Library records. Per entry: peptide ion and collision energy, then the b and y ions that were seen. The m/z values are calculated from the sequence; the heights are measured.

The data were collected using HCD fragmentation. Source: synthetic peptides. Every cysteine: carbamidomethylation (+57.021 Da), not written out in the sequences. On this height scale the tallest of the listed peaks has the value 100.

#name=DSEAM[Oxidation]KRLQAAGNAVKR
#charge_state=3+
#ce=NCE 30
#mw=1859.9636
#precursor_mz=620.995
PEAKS
peak 765.4383 I=100 (y14(2+))
peak 656.4020 I=90 (y12(2+))
peak 175.1190 I=84 (y1)
peak 592.3546 I=74 (y11(2+))
peak 644.3839 I=69 (y6)
peak 729.9197 I=67 (y13(2+))
peak 786.4581 I=56 (y8)
peak 715.4210 I=54 (y7)
peak 829.9596 I=48 (y15(2+))
peak 203.0663 I=44 (b2)
peak 332.1089 I=36 (b3)
peak 403.1460 I=30 (b4)
peak 587.3624 I=18 (y5)
peak 417.6924 I=13 (b7(2+))
peak 473.3195 I=13 (y4)
peak 573.7822 I=13 (b10(2+))
peak 402.2823 I=11 (y3)
peak 1027.6007 I=11 (y10)
peak 538.2637 I=10 (b9(2+))
peak 843.9332 I=10 (b16(2+))
peak 914.5167 I=10 (y9)
peak 303.2139 I=8 (y2)
peak 358.2141 I=8 (y7(2+))
peak 322.6956 I=7 (y6(2+))
peak 474.2344 I=7 (b8(2+))
peak 550.1813 I=7 (b5)
peak 694.8330 I=7 (b13(2+))
peak 779.8857 I=7 (b15(2+))
peak 393.7327 I=5 (y8(2+))
peak 294.1848 I=3 (y5(2+))
peak 637.8115 I=3 (b12(2+))
peak 237.1634 I=2 (y4(2+))
END

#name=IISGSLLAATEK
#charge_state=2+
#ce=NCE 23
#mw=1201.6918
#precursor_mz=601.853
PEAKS
peak 976.5309 I=100 (y10)
peak 227.1754 I=94 (b2)
peak 314.2074 I=9 (b3)
peak 889.4989 I=9 (y9)
peak 519.2773 I=8 (y5)
peak 632.3614 I=8 (y6)
peak 545.3112 I=6 (y11(2+))
peak 448.2402 I=5 (y4)
peak 377.2031 I=4 (y3)
peak 458.2609 I=4 (b5)
peak 488.7691 I=4 (y10(2+))
peak 571.3450 I=4 (b6)
peak 745.4454 I=4 (y7)
peak 1089.6150 I=4 (y11)
peak 832.4775 I=3 (y8)
peak 684.4291 I=2 (b7)
peak 147.1128 I=1 (y1)
peak 276.1554 I=1 (y2)
peak 371.2289 I=1 (b4)
peak 755.4662 I=1 (b8)
END

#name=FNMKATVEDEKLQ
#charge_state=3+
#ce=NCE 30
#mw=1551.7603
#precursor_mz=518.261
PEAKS
peak 632.3250 I=100 (y5)
peak 761.3676 I=90 (y6)
peak 693.3389 I=67 (b6)
peak 262.1186 I=59 (b2)
peak 646.3317 I=51 (y11(2+))
peak 517.2980 I=48 (y4)
peak 703.3532 I=43 (y12(2+))
peak 388.2554 I=36 (y3)
peak 147.0764 I=35 (y1)
peak 703.8528 I=33 (b12(2+))
peak 580.8115 I=27 (y10(2+))
peak 260.1605 I=25 (y2)
peak 792.4073 I=22 (b7)
peak 1032.5208 I=19 (y9)
peak 592.2912 I=13 (b5)
peak 860.4360 I=12 (y7)
peak 961.4836 I=11 (y8)
peak 393.1591 I=10 (b3)
peak 347.1731 I=9 (b6(2+))
peak 316.6661 I=6 (y5(2+))
peak 521.2541 I=4 (b4)
peak 381.1874 I=3 (y6(2+))
peak 430.7216 I=3 (y7(2+))
peak 518.7421 I=3 (b9(2+))
peak 396.7073 I=2 (b7(2+))
peak 461.2286 I=2 (b8(2+))
peak 1036.4768 I=2 (b9)
peak 1160.6157 I=2 (y10)
peak 1165.5194 I=2 (b10)
peak 259.1526 I=1 (y4(2+))
peak 516.7640 I=1 (y9(2+))
peak 921.4499 I=1 (b8)
END

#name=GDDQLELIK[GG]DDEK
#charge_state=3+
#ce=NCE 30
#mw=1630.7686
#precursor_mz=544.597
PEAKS
peak 748.3472 I=100 (y5)
peak 974.5153 I=52 (y7)
peak 861.4312 I=49 (y6)
peak 487.7613 I=44 (y7(2+))
peak 173.0557 I=42 (b2)
peak 506.2093 I=42 (y4)
peak 276.1554 I=34 (y2)
peak 431.2193 I=30 (y6(2+))
peak 374.6772 I=28 (y5(2+))
peak 1103.5579 I=25 (y8)
peak 608.8246 I=24 (y9(2+))
peak 147.1128 I=20 (y1)
peak 730.3674 I=16 (y11(2+))
peak 288.0826 I=14 (b3)
peak 672.8539 I=14 (y10(2+))
peak 391.1823 I=12 (y3)
peak 771.3519 I=11 (b7)
peak 552.2826 I=10 (y8(2+))
peak 1216.6420 I=10 (y9)
peak 416.1412 I=9 (b4)
peak 658.2679 I=9 (b6)
peak 529.2253 I=6 (b5)
peak 884.4360 I=4 (b8)
END

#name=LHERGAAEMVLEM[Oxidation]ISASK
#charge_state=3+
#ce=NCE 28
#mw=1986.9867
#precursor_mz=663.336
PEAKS
peak 498.2400 I=100 (b9(2+))
peak 894.4601 I=70 (y8)
peak 432.7198 I=69 (b8(2+))
peak 547.7742 I=65 (b10(2+))
peak 781.3760 I=57 (y7)
peak 995.4727 I=53 (b9)
peak 864.4323 I=41 (b8)
peak 1094.5411 I=31 (b10)
peak 993.5285 I=26 (y9)
peak 604.3162 I=24 (b11(2+))
peak 652.3334 I=22 (y6)
peak 447.7337 I=15 (y8(2+))
peak 668.8375 I=15 (b12(2+))
peak 392.2140 I=14 (y4)
peak 742.3552 I=14 (b13(2+))
peak 251.1503 I=13 (b2)
peak 869.4291 I=13 (y16(2+))
peak 497.2679 I=10 (y9(2+))
peak 505.2980 I=7 (y5)
peak 1207.6252 I=7 (b11)
peak 147.1128 I=6 (y1)
peak 305.1819 I=6 (y3)
peak 368.1985 I=6 (b7(2+))
peak 735.3896 I=5 (b7)
peak 1124.5690 I=5 (y10)
peak 234.1448 I=4 (y2)
peak 391.1917 I=4 (y7(2+))
END